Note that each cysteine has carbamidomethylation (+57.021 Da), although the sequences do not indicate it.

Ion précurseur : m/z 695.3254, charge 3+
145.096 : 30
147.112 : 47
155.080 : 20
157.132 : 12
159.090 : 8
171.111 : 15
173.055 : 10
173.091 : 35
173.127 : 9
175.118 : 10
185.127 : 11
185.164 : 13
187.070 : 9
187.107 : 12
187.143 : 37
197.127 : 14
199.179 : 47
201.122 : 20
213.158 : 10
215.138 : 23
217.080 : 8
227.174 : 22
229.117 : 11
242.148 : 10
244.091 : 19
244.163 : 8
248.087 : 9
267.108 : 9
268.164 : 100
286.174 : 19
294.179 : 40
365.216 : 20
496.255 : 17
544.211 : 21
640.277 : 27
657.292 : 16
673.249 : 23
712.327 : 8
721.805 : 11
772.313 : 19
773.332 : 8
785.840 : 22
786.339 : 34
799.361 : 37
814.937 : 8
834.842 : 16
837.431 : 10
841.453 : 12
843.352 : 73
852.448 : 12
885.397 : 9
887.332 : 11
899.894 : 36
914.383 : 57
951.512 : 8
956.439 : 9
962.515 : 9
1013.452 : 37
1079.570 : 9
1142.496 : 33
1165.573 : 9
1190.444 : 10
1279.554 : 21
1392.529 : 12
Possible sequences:
- ATLIDGAYHEVDSSEMAFK, 0.50
- ATLLDGAYHEVDSSEMAFK, 0.50
I/L variants: identical fragment masses.
Neutral mass: 2082.954 Da
Ion assignments under the best match: 145.096 a2, 147.112 y1, 155.080 b2-H2O, 173.055 internal-DG, 173.091 b2, 187.143 internal-TL-CO, 197.127 internal-TL-H2O, 199.179 internal-LI-CO, 201.122 internal-ID-CO, 215.138 internal-TL, 217.080 internal-SE, 227.174 internal-LI, 229.117 internal-ID, 244.091 internal-DGA, 267.108 internal-HE, 268.164 b3-H2O, 286.174 b3, 294.179 y2, 365.216 y3, 496.255 y4, 640.277 y11^2, 712.327 y6, 721.805 y12^2, 785.840 y14^2, 786.339 y14^2 iso1, 799.361 y7, 834.842 y15-NH3^2, 843.352 y15^2, 899.894 y16^2, 914.383 y8, 956.439 y17^2, 1013.452 y9, 1142.496 y10, 1279.554 y11

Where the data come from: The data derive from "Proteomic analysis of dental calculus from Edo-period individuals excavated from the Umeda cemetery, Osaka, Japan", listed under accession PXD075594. Sample details: organism: Homo sapiens; material: dental calculus (archaeological). Digestion enzyme: trypsin. The measurements used Q Exactive Plus as the mass spectrometer and HCD for fragmentation.